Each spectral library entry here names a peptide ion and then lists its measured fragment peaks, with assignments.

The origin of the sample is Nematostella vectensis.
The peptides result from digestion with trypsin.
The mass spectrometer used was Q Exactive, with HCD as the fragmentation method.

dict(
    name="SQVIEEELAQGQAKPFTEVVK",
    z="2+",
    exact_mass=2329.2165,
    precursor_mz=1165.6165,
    peakList=[(216.10, 415, "b2+"), (246.18, 228, "y2+"), (315.17, 611, "b3+"), (345.25, 77, "y3+"), (362.26, 51), (414.77, 44), (415.17, 66), (428.25, 101, "b4+"), (544.28, 67), (557.29, 80, "b5+"), (574.29, 61, "internal-PFTEV"), (584.32, 50), (686.33, 105, "b6+"), (702.29, 77), (778.39, 57), (792.87, 75), (801.44, 68, "y7-H2O+"), (815.38, 317, "b7+"), (819.46, 1000, "y7+"), (819.89, 74), (823.45, 78), (887.48, 70, "y16++"), (920.44, 75), (928.46, 189, "b8+"), (947.56, 212, "y8+"), (951.98, 83, "y17++"), (999.50, 305, "b9+"), (1008.53, 86, "y18++"), (1018.59, 201, "y9+"), (1058.06, 83, "y19++"), (1058.57, 171, "y19++ 13C"), (1157.11, 273, "prec-NH3++"), (1157.59, 223), (1195.58, 219), (1203.68, 556, "y11+"), (1256.62, 69), (1314.72, 174, "y12-NH3+"), (1331.71, 372, "y12+"), (1332.74, 111), (1402.78, 454, "y13+"), (1445.70, 419), (1515.85, 185, "y14+"), (1516.85, 191, "y14+ 13C"), (1645.90, 84), (1773.95, 85, "y16+"), (1902.99, 240, "y17+"), (1910.88, 75), (1912.93, 83)]
)
How sure: 99%

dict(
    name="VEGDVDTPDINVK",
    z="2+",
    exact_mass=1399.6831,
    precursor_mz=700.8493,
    peakList=[(97.93, 16), (97.94, 14), (98.61, 17), (101.07, 17), (102.06, 77, "E immonium"), (104.05, 24), (110.07, 89), (113.83, 14), (120.08, 60), (123.34, 14), (129.10, 157, "y1-H2O+"), (130.09, 114, "y1-NH3+"), (136.08, 57), (147.11, 163, "y1+"), (173.06, 15, "internal-GD"), (175.12, 34), (177.10, 31), (183.11, 87), (185.16, 136), (200.10, 29), (201.12, 1000, "a2+"), (205.10, 82), (213.09, 19, "internal-PD"), (213.16, 60), (214.12, 23, "internal-NV"), (216.13, 33), (225.10, 15), (229.12, 825, "b2+"), (234.14, 184), (246.18, 30, "y2+"), (258.15, 21, "a3+"), (260.19, 21), (266.12, 15), (270.18, 33), (271.14, 21), (276.14, 29), (276.16, 17), (284.09, 97, "internal-EGD-H2O"), (286.14, 150, "b3+"), (302.10, 189, "internal-EGD"), (312.16, 60), (328.19, 31), (333.21, 22), (343.20, 30, "y6++"), (358.16, 15), (360.22, 200, "y3+"), (369.18, 93), (370.21, 26), (383.16, 25, "b4-H2O+"), (385.21, 23, "y7-NH3++"), (387.18, 65), (397.17, 34), (401.17, 366, "b4+"), (404.23, 19), (415.18, 75), (426.20, 98), (441.27, 17), (459.29, 178), (468.25, 22), (479.28, 15), (484.21, 24), (486.25, 71), (491.77, 15, "y9-H2O++"), (497.27, 18), (502.21, 26), (508.24, 21), (514.25, 25), (525.27, 60), (527.25, 17), (529.77, 26), (530.28, 33), (565.30, 17), (574.33, 66), (593.80, 52), (594.30, 81), (613.24, 30), (626.31, 19), (643.33, 28), (643.83, 62), (654.35, 23), (671.37, 560), (691.36, 20), (703.39, 24), (722.35, 22), (723.33, 34), (730.33, 31), (741.34, 27), (754.41, 22), (772.42, 325), (831.44, 32), (869.44, 34), (887.44, 511), (921.46, 34), (935.49, 24), (994.51, 22), (995.51, 87), (1000.53, 167, "y9+"), (1067.52, 28), (1115.55, 23), (1172.58, 378, "y11+")]
)
How sure: 99%

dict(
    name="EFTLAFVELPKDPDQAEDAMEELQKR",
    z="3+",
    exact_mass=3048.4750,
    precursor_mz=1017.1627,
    peakList=[(215.14, 58, "internal-TL"), (217.13, 77), (226.15, 154, "internal-PK"), (231.11, 59), (245.13, 155), (249.12, 156, "a2+"), (259.11, 68, "b2-H2O+"), (277.12, 150, "b2+"), (286.18, 72, "internal-TLA"), (303.21, 54, "y2+"), (332.16, 30), (341.14, 40, "internal-PDQ"), (341.18, 99, "internal-PKD"), (342.15, 118), (344.20, 30), (358.21, 61), (360.15, 320, "b3-H2O+"), (376.19, 59, "internal-FVE"), (378.17, 226, "b3+"), (415.22, 57), (427.23, 31), (431.27, 76, "y3+"), (433.24, 63, "internal-FTLA"), (445.24, 65), (455.23, 77), (473.24, 252, "b4-H2O+"), (491.25, 77, "b4+"), (502.76, 64, "y8++"), (534.29, 69, "a5+"), (544.28, 287, "b5-H2O+"), (544.36, 93, "y4+"), (553.26, 97), (560.30, 64), (562.29, 156, "b5+"), (565.30, 58), (577.31, 30), (583.31, 69), (624.30, 48), (660.82, 53), (673.40, 124, "y5+"), (681.32, 55, "internal-PKDPDQ"), (682.38, 49), (691.35, 164, "b6-H2O+"), (709.37, 108, "b6+"), (724.34, 56, "y12++"), (724.85, 68, "y12++ 13C"), (752.36, 108), (790.42, 84, "b7-H2O+"), (802.45, 166, "y6+"), (808.42, 58, "b7+"), (822.39, 30), (829.44, 121), (830.38, 362, "y14++"), (854.08, 54), (881.40, 58), (887.89, 62, "y15++"), (891.78, 55), (900.47, 57), (919.46, 89, "b8-H2O+"), (925.46, 102), (933.48, 154, "y7+"), (937.46, 74, "b8+"), (949.48, 56), (951.95, 46, "y16++"), (952.45, 89, "y16++ 13C"), (991.46, 81, "y17-H2O++"), (991.95, 54, "y17-NH3++"), (996.43, 66), (1000.47, 1000, "y17++"), (1004.52, 250, "y8+"), (1011.16, 30, "prec-H2O+++"), (1011.50, 127, "prec-NH3+++"), (1057.01, 264, "y18++"), (1067.47, 29), (1069.61, 47), (1112.53, 183, "y19-H2O++"), (1118.88, 51), (1119.55, 213, "y9+"), (1121.54, 391, "y19++"), (1162.58, 40), (1167.91, 62), (1171.07, 353, "y20++"), (1236.09, 62, "y21-NH3++"), (1244.61, 586, "y21++"), (1245.58, 243), (1248.59, 146, "y10+"), (1261.10, 153), (1271.61, 45, "y22-NH3++"), (1280.13, 304, "y22++"), (1319.62, 146, "y11+"), (1336.66, 91, "y23++"), (1378.68, 45, "y24-NH3++"), (1387.18, 89, "y24++"), (1390.72, 92, "b12+"), (1430.65, 69, "y12-NH3+"), (1440.70, 38), (1447.70, 123, "y12+"), (1659.76, 403, "y14+"), (1774.78, 96, "y15+"), (1999.94, 76, "y17+")]
)
How sure: 99%

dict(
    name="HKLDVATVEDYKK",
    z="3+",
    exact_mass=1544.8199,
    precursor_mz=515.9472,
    peakList=[(110.07, 444, "H immonium"), (115.09, 112), (129.10, 1000, "y1-H2O+"), (129.11, 26), (130.05, 85), (130.09, 163, "y1-NH3+"), (136.08, 311, "Y immonium"), (141.10, 148), (143.08, 35), (147.11, 227, "y1+"), (155.09, 23), (156.08, 104), (159.08, 32), (159.09, 170), (169.10, 121), (170.05, 34), (171.11, 25), (173.09, 29), (173.13, 182), (187.07, 142), (187.11, 32), (193.10, 91), (201.12, 124), (204.13, 83), (215.10, 23), (221.09, 29), (224.64, 28), (229.12, 64), (240.13, 66), (245.08, 35), (247.64, 126, "b4++"), (248.15, 26, "b2-H2O+"), (260.65, 92), (266.16, 89, "b2+"), (275.21, 116, "y2+"), (282.12, 146), (283.18, 216), (292.16, 142), (297.18, 35, "b5++"), (309.69, 25), (310.18, 33), (315.65, 30), (318.69, 565), (323.69, 29, "b6-H2O++"), (332.19, 184), (338.69, 34), (344.15, 32, "internal-VED"), (351.17, 23), (360.22, 29), (360.71, 27), (369.22, 105), (374.21, 211, "b7-H2O++"), (379.25, 30, "b3+"), (383.22, 23, "b7++"), (385.22, 22), (391.21, 101, "y6++"), (407.19, 25, "internal-DYK"), (408.15, 29), (408.21, 396), (409.75, 114), (410.25, 85), (416.21, 23), (418.75, 37), (423.74, 116, "b8-H2O++"), (438.27, 192, "y3+"), (441.73, 59, "y7++"), (442.23, 72), (443.23, 67), (461.24, 156), (477.25, 24, "y8++"), (479.21, 25), (490.56, 36), (494.27, 129, "b4+"), (509.94, 187, "prec-H2O+++"), (510.28, 208, "prec-NH3+++"), (545.25, 36), (545.78, 25, "b10-H2O++"), (553.30, 164, "y4+"), (565.31, 77), (584.27, 28), (593.34, 115, "b5+"), (602.27, 112), (603.29, 28), (635.31, 192), (647.31, 328), (664.36, 102), (682.34, 508, "y5+"), (704.89, 23, "y12++"), (713.32, 28), (718.35, 201), (731.32, 251), (735.34, 90), (747.42, 87, "b7-H2O+"), (765.43, 145, "b7+"), (781.41, 314, "y6+"), (785.37, 39), (815.40, 265), (882.46, 359, "y7+"), (899.42, 34), (953.50, 68, "y8+")]
)
How sure: 99%

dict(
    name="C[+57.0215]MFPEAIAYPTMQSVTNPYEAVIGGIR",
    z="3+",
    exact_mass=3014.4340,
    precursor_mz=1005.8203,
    peakList=[(215.14, 24), (216.08, 121), (216.10, 23, "internal-QS"), (227.10, 42, "internal-PE"), (233.13, 79, "internal-YP-CO"), (243.13, 24), (260.11, 33, "internal-MQ"), (261.12, 24, "internal-YP"), (262.12, 26), (264.08, 163, "a2+"), (292.08, 333, "b2+"), (298.14, 203, "internal-PEA"), (298.17, 31), (312.14, 61), (329.13, 23), (345.22, 34, "y3+"), (347.18, 28), (369.18, 30), (383.23, 32), (390.17, 72, "internal-PYE"), (402.24, 290, "y4+"), (411.15, 35, "a3+"), (411.22, 123, "internal-PEAI"), (439.15, 322, "b3+"), (448.28, 23), (454.27, 25), (458.21, 213, "internal-PTMQ"), (459.20, 29), (461.20, 90, "internal-PYEA"), (472.28, 26), (482.26, 106, "internal-PEAIA"), (515.33, 219, "y5+"), (527.23, 94), (532.25, 25), (537.80, 136, "y10++"), (545.24, 37, "internal-PTMQS"), (561.36, 24), (614.40, 133, "y6+"), (617.33, 23), (621.27, 32), (626.30, 115), (644.30, 28), (645.32, 129, "internal-PEAIAY"), (673.24, 34), (685.44, 236, "y7+"), (708.30, 26), (727.34, 32), (736.28, 148, "b6+"), (737.29, 27), (751.34, 28), (792.38, 32), (793.41, 22, "y15-H2O++"), (814.49, 163), (815.47, 79), (821.36, 24, "a7+"), (829.40, 27), (832.41, 23), (842.38, 24), (849.36, 212, "b7+"), (853.82, 22), (859.39, 37), (890.39, 25), (892.40, 26, "a8+"), (895.48, 30), (920.40, 186, "b8+"), (926.46, 39), (943.54, 118), (948.48, 23), (949.86, 27), (958.47, 32, "y18-NH3++"), (958.98, 72, "y18-NH3++ 13C"), (967.00, 44, "y18++"), (967.49, 71), (971.20, 25), (977.53, 108, "y9+"), (1048.52, 29, "y19++"), (1055.79, 22), (1056.56, 24), (1074.59, 1000, "y10+"), (1083.46, 269, "b9+"), (1099.59, 35), (1100.58, 32), (1140.59, 33, "y21++"), (1181.13, 30), (1188.64, 399, "y11+"), (1190.58, 36), (1254.64, 26), (1272.62, 25), (1284.20, 26), (1289.68, 753, "y12+"), (1302.69, 29), (1342.66, 27), (1343.69, 36), (1388.75, 135, "y13+"), (1475.78, 209, "y14+"), (1498.80, 199), (1500.79, 31), (1603.85, 68, "y15+"), (1604.83, 75), (1932.98, 68, "y18+")]
)
How sure: 99%

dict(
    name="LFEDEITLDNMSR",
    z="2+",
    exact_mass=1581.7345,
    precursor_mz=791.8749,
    peakList=[(110.07, 267), (113.33, 41), (120.08, 1000, "F immonium"), (129.10, 504), (136.08, 342), (147.11, 105), (173.09, 59), (175.12, 259, "y1+"), (183.11, 46), (195.39, 46), (201.09, 110), (201.30, 43), (215.14, 47, "internal-IT"), (217.14, 47), (226.12, 170), (233.16, 877, "a2+"), (244.09, 70), (244.13, 52), (245.08, 95, "internal-ED"), (249.12, 64, "internal-FE-CO"), (261.16, 489, "b2+"), (262.15, 59, "y2+"), (269.12, 62), (277.12, 112, "internal-FE"), (298.18, 44), (338.14, 46), (338.18, 44), (341.15, 65), (358.16, 95, "internal-DEI"), (359.64, 55), (361.65, 41), (374.12, 73, "internal-EDE"), (384.15, 84), (390.21, 63, "b3+"), (451.18, 50), (469.19, 49), (487.20, 51, "internal-EDEI"), (503.17, 55), (505.23, 82, "b4+"), (507.23, 387, "y4+"), (606.27, 71, "a5+"), (622.26, 280, "y5+"), (634.27, 75, "b5+"), (638.81, 68), (660.26, 55), (712.36, 83), (715.44, 411), (715.93, 342), (735.34, 274, "y6+"), (748.39, 67), (758.40, 200), (770.37, 72), (774.38, 218), (782.38, 64), (783.36, 66, "prec-NH3++"), (836.39, 903, "y7+"), (905.46, 701), (949.48, 332, "y8+"), (1052.53, 354), (1053.52, 84), (1054.55, 73), (1059.09, 54), (1078.52, 223, "y9+"), (1122.13, 76), (1181.56, 184), (1193.54, 251, "y10+"), (1216.61, 63), (1295.61, 93), (1322.58, 372, "y11+")]
)
How sure: 99%